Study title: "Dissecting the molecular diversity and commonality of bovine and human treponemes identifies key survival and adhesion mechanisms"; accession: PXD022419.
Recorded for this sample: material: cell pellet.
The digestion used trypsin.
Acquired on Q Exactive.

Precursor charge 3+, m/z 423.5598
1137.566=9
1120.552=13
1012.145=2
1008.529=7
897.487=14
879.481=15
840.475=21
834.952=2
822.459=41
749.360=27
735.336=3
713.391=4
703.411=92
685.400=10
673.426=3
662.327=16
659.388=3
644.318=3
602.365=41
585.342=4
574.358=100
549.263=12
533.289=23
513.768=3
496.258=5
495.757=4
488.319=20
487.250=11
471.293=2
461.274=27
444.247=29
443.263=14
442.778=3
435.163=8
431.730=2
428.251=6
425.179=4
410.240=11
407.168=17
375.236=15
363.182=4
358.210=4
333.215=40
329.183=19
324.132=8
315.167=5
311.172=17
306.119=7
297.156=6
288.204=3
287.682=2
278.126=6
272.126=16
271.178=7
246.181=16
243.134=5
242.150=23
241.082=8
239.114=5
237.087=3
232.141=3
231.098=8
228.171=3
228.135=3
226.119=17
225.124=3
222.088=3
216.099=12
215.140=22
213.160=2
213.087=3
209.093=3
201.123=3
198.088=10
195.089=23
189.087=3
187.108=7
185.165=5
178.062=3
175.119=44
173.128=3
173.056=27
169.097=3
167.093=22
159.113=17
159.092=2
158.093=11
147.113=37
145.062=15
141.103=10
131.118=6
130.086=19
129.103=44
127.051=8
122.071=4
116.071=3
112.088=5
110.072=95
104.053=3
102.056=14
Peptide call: IEEGHTNLSIR
Confidence in the match: 99%
Mods: none
Molecular formula: C53H89N17O19
Error: +4.3 ppm
Backbone bonds with an ion: 9 of 10
Assignments:
y1 +R 175.119
y2 +I 288.204
y3 +S 375.236
y4 +L 488.319
y5 +N 602.365
y6 +T 703.411
y7 +H 840.475
y8 +G 897.487
y9++ +E 513.768
b2 +IE 243.134
y1-NH3 158.093
y2-NH3 271.178
y3-NH3 358.210
y4-NH3 471.293
y5-NH3 585.342
y6-H2O 685.400
y7-H2O 822.459
y8-H2O 879.481
y9-H2O 1008.529
y10-H2O 1137.566
b2-H2O 225.124
a2 215.140
NLS-H2O internal 297.156
EGH-H2O internal 306.119
TNL-H2O internal 311.172
NLS internal 315.167
EGH internal 324.132
TNL internal 329.183
EGHT internal 425.179
NLSI internal 428.251
immonium E 102.056
immonium H 110.072
immonium R-NH3 112.088
Likely interfering peptide: DGVIQSVK (2+), giving y1 147.113, b2 173.056, y2 246.181, b3 272.126, y3 333.215, y4 461.274, y5 574.358, y6 673.426